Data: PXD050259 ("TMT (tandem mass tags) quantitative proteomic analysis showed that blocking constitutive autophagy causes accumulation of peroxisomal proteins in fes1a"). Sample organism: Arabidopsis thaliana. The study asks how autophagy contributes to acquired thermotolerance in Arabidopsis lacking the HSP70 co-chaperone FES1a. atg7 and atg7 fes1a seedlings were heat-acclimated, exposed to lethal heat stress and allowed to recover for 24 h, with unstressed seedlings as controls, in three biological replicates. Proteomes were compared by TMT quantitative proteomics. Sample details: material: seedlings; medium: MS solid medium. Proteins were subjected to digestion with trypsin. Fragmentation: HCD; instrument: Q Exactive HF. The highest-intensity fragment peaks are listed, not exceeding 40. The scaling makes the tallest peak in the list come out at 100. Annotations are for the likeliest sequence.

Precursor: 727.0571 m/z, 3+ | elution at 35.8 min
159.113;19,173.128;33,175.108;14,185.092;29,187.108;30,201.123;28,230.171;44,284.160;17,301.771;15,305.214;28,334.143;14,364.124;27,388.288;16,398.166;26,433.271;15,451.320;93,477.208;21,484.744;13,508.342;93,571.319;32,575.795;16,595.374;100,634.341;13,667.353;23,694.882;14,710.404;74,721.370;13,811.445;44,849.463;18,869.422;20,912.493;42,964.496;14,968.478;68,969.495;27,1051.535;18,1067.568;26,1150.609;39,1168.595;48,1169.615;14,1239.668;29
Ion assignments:
- 451.320: y1+ +K(+304.21)
- 508.342: y2+ +G
- 595.374: y3+ +S
- 710.404: y4+ +D
- 811.445: y5+ +T
- 912.493: y6+ +T
- 187.108: b2+ +VS
- 571.319: b5+ +DIR
- 968.478: b9+
- 484.744: b9++
- 1168.595: b11+ +VT
- 634.341: b12++ +V
- 575.795: b11-H2O++
- 159.113: a2+
- 721.370: precursor-NH3+++
- 173.128: internal-VT-CO
- 201.123: internal-VT
- 398.166: internal-PGQD
- 305.214: intact tag
Proposed peptide: VSDIRPGQDVTVTTDSGK(+304.21) - very strong, 99%
Chemical formula: C85[13C]7H156N24[15N]2O34; Monoisotopic mass: 2178.1453 Da; Intensity explained: 64%